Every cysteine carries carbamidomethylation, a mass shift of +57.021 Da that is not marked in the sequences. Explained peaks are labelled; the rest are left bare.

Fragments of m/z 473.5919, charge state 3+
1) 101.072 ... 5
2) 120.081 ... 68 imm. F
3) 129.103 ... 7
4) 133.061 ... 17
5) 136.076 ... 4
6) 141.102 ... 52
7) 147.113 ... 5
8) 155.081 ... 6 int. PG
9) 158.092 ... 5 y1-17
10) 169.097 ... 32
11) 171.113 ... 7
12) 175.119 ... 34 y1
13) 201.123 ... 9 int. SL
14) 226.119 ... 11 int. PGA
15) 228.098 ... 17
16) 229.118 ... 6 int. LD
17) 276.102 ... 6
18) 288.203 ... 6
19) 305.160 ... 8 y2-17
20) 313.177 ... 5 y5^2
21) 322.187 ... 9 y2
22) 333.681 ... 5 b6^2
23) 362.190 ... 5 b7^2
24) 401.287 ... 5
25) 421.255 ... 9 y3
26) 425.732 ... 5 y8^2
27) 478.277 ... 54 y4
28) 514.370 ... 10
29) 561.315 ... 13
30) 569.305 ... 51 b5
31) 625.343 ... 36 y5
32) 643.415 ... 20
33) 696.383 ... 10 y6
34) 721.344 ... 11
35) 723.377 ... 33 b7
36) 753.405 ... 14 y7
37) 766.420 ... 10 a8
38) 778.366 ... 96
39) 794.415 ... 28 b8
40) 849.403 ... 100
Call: RPSLDPGAFGVFR [99%]
Modifications: none | Precursor error: +5.1 ppm | Share of listed intensity explained: 50% | Backbone bonds with an ion: 8 of 12 | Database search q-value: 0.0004 | Measured neutral mass: 1417.754 Da | Order taken from the database: R1-D5

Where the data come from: Conditions of this sample: organism: Synechococcus; treatment: cyanophage infection. The protein sample was treated with trypsin for digestion. Mass spectrometer Q Exactive, fragmentation HCD.